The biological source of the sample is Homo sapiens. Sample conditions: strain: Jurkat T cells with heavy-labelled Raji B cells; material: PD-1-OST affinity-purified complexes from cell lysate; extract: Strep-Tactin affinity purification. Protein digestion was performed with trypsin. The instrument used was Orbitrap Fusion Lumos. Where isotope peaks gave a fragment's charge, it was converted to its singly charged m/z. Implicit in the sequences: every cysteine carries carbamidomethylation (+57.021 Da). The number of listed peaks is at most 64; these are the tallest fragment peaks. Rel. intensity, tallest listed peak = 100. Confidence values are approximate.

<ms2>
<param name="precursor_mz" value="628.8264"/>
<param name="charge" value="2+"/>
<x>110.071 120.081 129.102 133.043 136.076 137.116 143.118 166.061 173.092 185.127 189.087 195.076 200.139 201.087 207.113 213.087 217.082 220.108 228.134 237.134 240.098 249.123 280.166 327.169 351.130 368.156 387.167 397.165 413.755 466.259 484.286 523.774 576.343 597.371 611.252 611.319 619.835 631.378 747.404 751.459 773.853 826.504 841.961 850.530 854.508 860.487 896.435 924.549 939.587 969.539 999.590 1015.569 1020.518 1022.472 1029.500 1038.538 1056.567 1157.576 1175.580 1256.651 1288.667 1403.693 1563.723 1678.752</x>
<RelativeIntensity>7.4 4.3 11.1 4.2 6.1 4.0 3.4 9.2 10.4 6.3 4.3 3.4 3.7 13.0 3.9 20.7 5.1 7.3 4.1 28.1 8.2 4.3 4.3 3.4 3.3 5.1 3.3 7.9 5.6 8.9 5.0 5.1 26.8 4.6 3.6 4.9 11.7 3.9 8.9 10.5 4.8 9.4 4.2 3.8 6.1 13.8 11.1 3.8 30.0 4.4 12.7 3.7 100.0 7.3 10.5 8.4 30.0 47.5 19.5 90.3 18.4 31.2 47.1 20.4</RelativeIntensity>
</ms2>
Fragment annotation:
* 484.286 = y4
* 597.371 = y5 +L
* 854.508 = y8 +GSL
* 969.539 = y9 +D
* 1056.567 = y10 +S
* 201.087 = b2 +AE
* 137.116 = y1-H2O
* 173.092 = a2
* 1256.651 = precursor
Peptide candidates:
- AESDGSLLLESK[Label:13C(6)15N(2)] - moderate, 80%